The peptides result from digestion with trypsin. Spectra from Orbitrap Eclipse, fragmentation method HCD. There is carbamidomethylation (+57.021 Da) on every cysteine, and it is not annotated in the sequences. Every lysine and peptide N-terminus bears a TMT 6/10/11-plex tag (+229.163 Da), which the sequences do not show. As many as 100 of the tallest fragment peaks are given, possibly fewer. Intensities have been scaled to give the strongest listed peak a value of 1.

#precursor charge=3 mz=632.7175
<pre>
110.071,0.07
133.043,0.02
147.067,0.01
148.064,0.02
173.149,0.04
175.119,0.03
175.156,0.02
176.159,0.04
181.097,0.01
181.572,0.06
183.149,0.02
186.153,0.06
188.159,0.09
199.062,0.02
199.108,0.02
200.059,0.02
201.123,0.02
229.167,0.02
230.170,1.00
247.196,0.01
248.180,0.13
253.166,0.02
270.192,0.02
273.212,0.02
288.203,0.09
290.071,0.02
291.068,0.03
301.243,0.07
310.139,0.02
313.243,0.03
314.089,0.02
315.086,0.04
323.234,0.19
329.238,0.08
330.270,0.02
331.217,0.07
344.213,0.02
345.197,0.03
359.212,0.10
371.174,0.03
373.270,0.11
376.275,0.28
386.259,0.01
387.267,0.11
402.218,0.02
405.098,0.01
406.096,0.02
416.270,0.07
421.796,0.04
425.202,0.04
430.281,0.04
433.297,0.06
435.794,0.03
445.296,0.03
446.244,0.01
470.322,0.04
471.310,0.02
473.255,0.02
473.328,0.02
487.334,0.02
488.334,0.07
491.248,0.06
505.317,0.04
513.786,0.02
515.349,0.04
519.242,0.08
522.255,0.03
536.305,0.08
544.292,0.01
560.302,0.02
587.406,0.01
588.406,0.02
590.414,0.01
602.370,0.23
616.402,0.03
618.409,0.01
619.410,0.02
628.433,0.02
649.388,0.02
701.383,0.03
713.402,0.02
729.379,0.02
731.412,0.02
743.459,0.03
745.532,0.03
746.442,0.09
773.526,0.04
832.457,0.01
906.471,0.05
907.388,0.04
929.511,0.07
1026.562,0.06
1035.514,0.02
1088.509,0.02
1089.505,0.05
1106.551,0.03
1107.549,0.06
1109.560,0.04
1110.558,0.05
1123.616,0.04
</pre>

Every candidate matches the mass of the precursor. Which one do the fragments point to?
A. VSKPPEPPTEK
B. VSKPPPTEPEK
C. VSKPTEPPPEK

Choice B, VSKPPPTEPEK.

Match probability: 99%
Interpreted peaks: 230.170 = intact tag; 253.166 = y2++; 301.243 = a1; 329.238 = b1; 376.275 = y1; 387.267 = b3++; 416.270 = b2; 425.202 = int. PPTE; 435.794 = b4++; 505.317 = y2; 513.786 = y7++; 522.255 = int. PPPTE; 602.370 = y3; 713.402 = y4-H2O; 731.412 = y4; 745.532 = a3; 773.526 = b3; 832.457 = y5; 929.511 = y6; 1026.562 = y7; 1123.616 = y8